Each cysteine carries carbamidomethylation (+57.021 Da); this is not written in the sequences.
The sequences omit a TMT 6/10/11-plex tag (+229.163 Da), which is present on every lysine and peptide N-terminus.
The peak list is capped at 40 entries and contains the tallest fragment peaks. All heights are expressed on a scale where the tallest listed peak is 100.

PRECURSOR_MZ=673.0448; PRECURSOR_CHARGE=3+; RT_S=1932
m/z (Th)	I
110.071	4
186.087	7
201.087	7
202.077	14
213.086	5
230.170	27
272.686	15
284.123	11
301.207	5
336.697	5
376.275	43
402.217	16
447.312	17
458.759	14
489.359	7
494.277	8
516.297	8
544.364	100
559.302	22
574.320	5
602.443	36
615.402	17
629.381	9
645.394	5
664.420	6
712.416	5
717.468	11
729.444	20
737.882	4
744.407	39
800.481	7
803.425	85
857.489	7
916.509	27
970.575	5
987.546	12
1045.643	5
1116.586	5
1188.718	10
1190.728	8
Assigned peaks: [(376.275, "y_1"), (447.312, "y_2"), (544.364, "y_3"), (272.686, "y_3++"), (615.402, "y_4"), (729.444, "y_5"), (800.481, "y_6"), (559.302, "b_4"), (803.425, "b_6"), (916.509, "b_7"), (987.546, "b_8"), (1116.586, "b_9"), (712.416, "y_5-NH3"), (186.087, "int. AN"), (201.087, "int. AE"), (230.170, "tag ion")]
Ranked matches: {"GNSALMIAETANAPAK": "99%"}
Modified residues: only the fixed ones
Chemical formula: C81[13C]8H151N21[15N]2O27S
Monoisotopic mass: 2016.1080 Da
Precursor mass error: +2.3 ppm
Explained intensity: 63%
Bonds covered: 11 of 15
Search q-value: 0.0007
Measured neutral mass: 2016.113 Da

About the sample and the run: Species: Chryseobacterium sp. P567. Conditions of this sample: strain: WX1; material: cells; time: 24 h; medium: doxycycline degradation medium. Digestion of the proteins employed trypsin. The fragmentation method was HCD, and the measurements were made on Orbitrap Exploris 480.